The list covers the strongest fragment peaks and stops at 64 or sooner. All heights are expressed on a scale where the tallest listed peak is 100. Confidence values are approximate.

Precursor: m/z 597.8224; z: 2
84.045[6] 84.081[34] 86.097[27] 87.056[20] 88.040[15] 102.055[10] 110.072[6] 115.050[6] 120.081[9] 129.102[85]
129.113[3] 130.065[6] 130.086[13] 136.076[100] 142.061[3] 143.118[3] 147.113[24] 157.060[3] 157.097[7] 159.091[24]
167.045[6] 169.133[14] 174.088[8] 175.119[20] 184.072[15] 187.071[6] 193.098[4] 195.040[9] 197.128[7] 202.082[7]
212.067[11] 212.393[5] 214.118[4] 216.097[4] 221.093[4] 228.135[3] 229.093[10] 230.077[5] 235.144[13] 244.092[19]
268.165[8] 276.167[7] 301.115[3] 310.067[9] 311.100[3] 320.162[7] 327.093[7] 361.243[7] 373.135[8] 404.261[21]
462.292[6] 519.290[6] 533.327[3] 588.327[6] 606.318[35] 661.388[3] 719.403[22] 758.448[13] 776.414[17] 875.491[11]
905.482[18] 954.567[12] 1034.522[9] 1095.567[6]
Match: VGYVDQATTLK (confidence 99%)
Modifications: none
Calculated monoisotopic mass: 1193.6292 Da
Matched intensity: 45%
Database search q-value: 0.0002
Measured neutral mass: 1193.630 Da
Peaks accounted for: immonium Q-NH3 (84.05) | immonium K-NH3 (84.08) | immonium L/I (86.10) | immonium D (88.04) | a2 (129.10) | y1-NH3 (130.09) | immonium Y (136.08) | y1 (147.11) | b2 (157.10) | b3 (320.16) | y3 (361.24) | y4 (462.29) | y5 (533.33) | y6 (661.39) | y7 (776.41) | y8 (875.49) | y10 (1095.57)
Likely also present: NNDAVNEEWISDKTR, 3+, precursor 597.62. Ions: y1 (175.12) | b2 (229.09) | y2 (276.17) | y3 (404.26) | y4 (519.29) | y5 (606.32) | y6 (719.40) | y7 (905.48) | y8 (1034.52)

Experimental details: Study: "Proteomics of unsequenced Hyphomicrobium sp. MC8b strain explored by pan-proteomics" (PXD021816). This one is from Hyphomicrobium sp. MC8b. Experimental condition: strain: MC8b; material: cells; medium: mineral minimal medium; time: exponential phase; genome: PRJEB40967. The digestion used trypsin. Note that the instrument was Q Exactive HF.